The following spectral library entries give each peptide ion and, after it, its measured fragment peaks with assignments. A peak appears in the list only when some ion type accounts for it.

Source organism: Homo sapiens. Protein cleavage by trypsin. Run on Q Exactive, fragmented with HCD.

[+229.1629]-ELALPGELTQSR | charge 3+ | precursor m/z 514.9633
BEGIN PEAKS
(102.06,46) <E immonium>
(155.08,141) <internal-PG>
(175.12,63) <y1>
(230.11,36) <internal-TQ>
(230.17,268) <whole tag>
(284.12,187) <internal-PGE>
(331.22,50) <a1>
(359.21,296) <b1>
(390.21,41) <y3>
(444.23,49) <y8²⁺>
(444.30,51) <a2>
(472.30,462) <b2>
(491.26,231) <y4>
(543.33,1000) <b3>
(604.34,215) <y5>
(628.42,53) <a4>
(656.42,232) <b4>
(733.38,108) <y6>
(790.40,401) <y7>
(887.45,189) <y8>
END PEAKS
Confidence in the match: 99%